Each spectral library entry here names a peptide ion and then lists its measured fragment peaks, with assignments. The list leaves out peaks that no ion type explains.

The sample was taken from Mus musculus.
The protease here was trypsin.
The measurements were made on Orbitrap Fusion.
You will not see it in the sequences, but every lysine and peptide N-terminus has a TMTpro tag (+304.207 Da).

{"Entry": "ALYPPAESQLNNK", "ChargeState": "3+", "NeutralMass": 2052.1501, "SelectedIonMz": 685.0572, "masses": [136.076,195.113,216.098,266.151,298.140,305.215,376.253,395.194,451.321,461.342,482.225,489.337,565.365,610.283,624.406,652.401,662.381,679.407,792.493], "heights": [6,6,6,16,5,13,25,18,18,8,10,57,12,7,15,100,7,19,10], "ann": ["Imm-Y","int. PP","int. SQ","int. PPA","int. PAE","whole tag","b1","int. PPAE","y1","a2","int. PPAES","b2","y2","int. PPAESQ","a3","b3","y3-NH3","y3","y4"]}
How sure: 0.99

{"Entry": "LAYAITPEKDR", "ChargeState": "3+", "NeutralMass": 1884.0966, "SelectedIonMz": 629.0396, "masses": [136.076,175.119,305.215,489.339,652.399,723.439,948.546,1049.601,1233.720,1467.810], "heights": [36,93,66,55,100,71,83,55,65,50], "ann": ["Imm-Y","y1","whole tag","b2","b3","b4","y5","y6","y8","y10"]}
How sure: 0.99

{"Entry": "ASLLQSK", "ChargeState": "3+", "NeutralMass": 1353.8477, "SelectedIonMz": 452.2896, "masses": [216.098,226.164,242.150,269.680,305.215,324.704,348.257,376.252,435.290,445.274,463.285,538.353,548.374,558.358,576.369,648.397,649.385,661.458,666.411,689.453], "heights": [2,3,3,3,14,8,5,29,10,20,100,39,30,18,75,2,11,4,5,12], "ann": ["int. QS","y1(2+)","int. LQ","y2(2+)","whole tag","y3-H2O(2+)","a1","b1","a2","b2-H2O","b2","y2","a3","b3-H2O","b3","y3-H2O","y3-NH3","a4","y3","b4"]}
How sure: 0.98

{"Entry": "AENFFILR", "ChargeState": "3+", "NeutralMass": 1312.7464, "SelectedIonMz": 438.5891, "masses": [120.081,158.093,175.119,233.166,261.162,271.178,288.204,305.215,348.258,376.253,401.289,477.301,505.296,548.358,591.344,619.340], "heights": [100,5,33,10,5,10,21,11,12,46,31,5,28,25,9,33], "ann": ["Imm-F","y1-NH3","y1","int. FI-CO","int. FI","y2-NH3","y2","whole tag","a1","b1","y3","a2","b2","y4","a3","b3"]}
How sure: 0.99